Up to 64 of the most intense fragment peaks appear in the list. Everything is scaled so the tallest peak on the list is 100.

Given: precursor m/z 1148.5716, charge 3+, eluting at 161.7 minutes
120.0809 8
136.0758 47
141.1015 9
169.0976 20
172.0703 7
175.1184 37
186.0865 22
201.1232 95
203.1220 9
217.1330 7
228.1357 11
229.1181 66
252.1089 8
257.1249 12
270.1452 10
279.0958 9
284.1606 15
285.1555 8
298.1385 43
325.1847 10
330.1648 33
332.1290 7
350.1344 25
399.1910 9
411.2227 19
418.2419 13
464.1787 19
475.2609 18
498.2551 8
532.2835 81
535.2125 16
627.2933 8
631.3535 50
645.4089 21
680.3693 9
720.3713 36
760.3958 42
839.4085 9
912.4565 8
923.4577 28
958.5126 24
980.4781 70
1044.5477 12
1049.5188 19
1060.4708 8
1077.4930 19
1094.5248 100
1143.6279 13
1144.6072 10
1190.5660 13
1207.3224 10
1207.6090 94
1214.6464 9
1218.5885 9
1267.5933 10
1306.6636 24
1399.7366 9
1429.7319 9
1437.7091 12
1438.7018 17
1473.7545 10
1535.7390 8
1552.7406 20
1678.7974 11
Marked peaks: 136.08 (immonium Y), 141.10 (PA-CO internal), 169.10 (PA internal), 172.07 (NG internal), 175.12 (y1), 186.09 (AN internal), 201.12 (a2), 228.14 (IN internal), 229.12 (b2), 257.12 (ANA internal), 270.15 (TPA internal), 279.10 (YD internal), 285.16 (VAN internal), 298.14 (PAE internal), 325.18 (PVGA internal), 330.16 (b3), 350.13 (AYD internal), 411.22 (PAEL internal), 418.24 (y4), 464.18 (NAYD internal), 475.26 (y5), 498.26 (b5), 532.28 (y6), 627.29 (b6), 631.35 (y7), 760.40 (y8), 912.46 (b9), 923.46 (y9), 980.48 (y10), 1049.52 (b10), 1077.49 (y11-NH3), 1094.52 (y11), 1190.57 (y12-NH3), 1207.61 (y12), 1306.66 (y13), 1437.71 (y14), 1438.70 (y14 13C), 1535.74 (y15-NH3), 1552.74 (y15)
Shortlist:
  DLTPAELTAHPVGAVANAYDMVINGYEVGGGSVR: 99%
Calculated monoisotopic mass: 3442.6827 Da
Precursor mass error: +3.0 ppm
Share of listed intensity explained: 79%
Bonds covered: 19 of 33
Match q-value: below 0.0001
Protein match: Aspartate--tRNA ligase (aspS, B4ETP3)

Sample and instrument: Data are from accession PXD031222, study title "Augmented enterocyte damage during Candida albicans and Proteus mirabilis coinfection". Species listed for the study: Candida albicans and Proteus mirabilis HI4320. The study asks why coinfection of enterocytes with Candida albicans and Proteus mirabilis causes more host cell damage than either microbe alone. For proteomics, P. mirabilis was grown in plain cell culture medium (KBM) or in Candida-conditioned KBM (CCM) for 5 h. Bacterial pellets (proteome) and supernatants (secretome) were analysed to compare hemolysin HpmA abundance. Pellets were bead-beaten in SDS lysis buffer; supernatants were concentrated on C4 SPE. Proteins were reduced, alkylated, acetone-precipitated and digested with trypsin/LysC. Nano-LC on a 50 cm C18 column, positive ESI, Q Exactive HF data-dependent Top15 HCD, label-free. Recorded for this sample: strain: HI4320; medium: KBM cell culture medium; treatment: none (unconditioned medium); time: 5 h. Proteolytic enzyme: trypsin. Recorded on Q Exactive HF.